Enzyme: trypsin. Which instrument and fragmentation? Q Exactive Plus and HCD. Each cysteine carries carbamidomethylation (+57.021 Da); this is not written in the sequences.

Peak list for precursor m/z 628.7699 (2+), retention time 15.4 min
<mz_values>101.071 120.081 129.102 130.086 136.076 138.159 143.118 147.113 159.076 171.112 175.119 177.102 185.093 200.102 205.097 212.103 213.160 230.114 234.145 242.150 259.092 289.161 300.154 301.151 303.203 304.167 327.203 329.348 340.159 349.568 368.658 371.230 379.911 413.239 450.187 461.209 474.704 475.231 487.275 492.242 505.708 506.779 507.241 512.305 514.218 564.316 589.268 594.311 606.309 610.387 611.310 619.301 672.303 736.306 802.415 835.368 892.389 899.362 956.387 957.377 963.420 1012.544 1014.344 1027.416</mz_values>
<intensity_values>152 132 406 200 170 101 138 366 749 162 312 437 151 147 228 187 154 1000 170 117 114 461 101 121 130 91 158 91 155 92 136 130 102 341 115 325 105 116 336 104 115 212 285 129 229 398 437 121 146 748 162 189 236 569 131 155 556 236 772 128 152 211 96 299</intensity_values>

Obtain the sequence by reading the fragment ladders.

With a charge of 2+, the precursor at m/z 628.7699 amounts to 1255.525 Da as a neutral molecule.

The y-ion series, read from the C-terminus, with a start of 19.018 (water plus a proton):
y1 175.119: +156.101 = R
y? 289.161: +114.042 = a gap consistent with N, or G + G
y? 461.209: +172.048 = possibly D + G (order not shown)
y? 589.268: +128.059 = Q
y? 736.306: +147.038 = M(+15.99)
y? 899.362: +163.056 = Y
y? 956.387: +57.025 = G
y? 1027.416: +71.029 = A
Taking the last y ion from MH+ leaves 229.12 = possibly Q + T (order not shown)

b ions read from the N-terminal end; the starting point is a proton (1.007):
b2 159.076: +158.069 = possibly A + S, or G + T (order not shown)
b3 230.114: +71.038 = A
b4 301.151: +71.037 = A

Combined: <gap 158.069>AAGYM(+15.99)Q<gap 172.048><gap 114.042>R. These steps give only the mass of each gap.

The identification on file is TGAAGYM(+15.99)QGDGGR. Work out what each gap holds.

Gap 158.069 -> TG (158.069)
Gap 172.048 -> GD (172.048)
Gap 114.042 -> GG (114.043)
Whole peptide: calculated 1255.525 Da, measured 1255.525.

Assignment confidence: very high
Peak identities:
mz,ion
101.071,imm Q
136.076,imm Y
159.076,b2
175.119,y1
200.102,int GAA
212.103,b3-H2O
230.114,b3
289.161,y3
301.151,b4
340.159,b5-H2O
368.658,y7++
450.187,y8++
461.209,y5
505.708,y10-NH3++
514.218,y10++
589.268,y6
672.303,y7-CH4SO
736.306,y7
835.368,y8-CH4SO
892.389,y9-CH4SO
899.362,y8
956.387,y9
1027.416,y10